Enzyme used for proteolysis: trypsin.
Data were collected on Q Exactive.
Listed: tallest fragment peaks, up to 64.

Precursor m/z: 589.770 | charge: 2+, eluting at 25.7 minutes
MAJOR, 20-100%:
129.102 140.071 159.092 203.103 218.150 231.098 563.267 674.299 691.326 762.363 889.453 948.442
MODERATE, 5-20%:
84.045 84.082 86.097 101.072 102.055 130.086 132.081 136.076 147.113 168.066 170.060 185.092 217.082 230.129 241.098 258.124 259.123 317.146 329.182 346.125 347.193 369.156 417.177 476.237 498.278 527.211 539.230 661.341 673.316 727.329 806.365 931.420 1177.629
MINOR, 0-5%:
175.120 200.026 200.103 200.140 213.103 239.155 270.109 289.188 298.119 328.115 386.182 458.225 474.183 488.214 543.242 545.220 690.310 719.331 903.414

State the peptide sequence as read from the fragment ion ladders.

Taking the precursor at m/z 589.770 with its charge of 2+, we get a neutral mass of 1177.525 Da.

With water plus a proton (19.018) as the starting point, the y ladder from the C-terminus reads:
y1 147.113: +128.095 = K
y2 218.150: +71.037 = A
y3 347.193: +129.043 = E
y4 476.237: +129.044 = E
y5 563.267: +87.030 = S
y6 691.326: +128.059 = Q
y7 762.363: +71.037 = A
y8 948.442: +186.079 = W
Difference between MH+ and the last y ion: 230.09 = possibly E + T, or M + V (order not shown)

b series, read from the N-terminus, beginning at a proton (1.007):
b2 231.098: +230.091 = possibly E + T, or M + V (order not shown)
b3 417.177: +186.079 = W
b4 488.214: +71.037 = A

Sequence with mass gaps: [gap 230.091]WAQSEEAK.

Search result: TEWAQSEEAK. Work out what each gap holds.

230.091 = TE (calculated 230.090)
Total: 1177.525 Da calculated, 1177.525 Da from the precursor.

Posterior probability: 99%
Marked peaks:
- 147.11: y1
- 218.15: y2
- 347.19: y3
- 476.24: y4
- 563.27: y5
- 691.33: y6
- 762.36: y7
- 948.44: y8
- 231.10: b2
- 417.18: b3
- 488.21: b4
- 129.10: y1-H2O
- 130.09: y1-NH3
- 200.14: y2-H2O
- 329.18: y3-H2O
- 458.23: y4-H2O
- 673.32: y6-H2O
- 674.30: y6-NH3
- 931.42: y8-NH3
- 203.10: a2
- 200.10: internal-AQ
- 217.08: internal-SE
- 230.13: internal-WA-CO
- 258.12: internal-WA
- 328.12: internal-SEE-H2O
- 346.13: internal-SEE
- 386.18: internal-WAQ
- 474.18: internal-QSEE
- 84.05: Imm-E-H2O
- 84.08: Imm-K-NH3
- 101.07: Imm-Q
- 102.06: Imm-E
- 159.09: Imm-W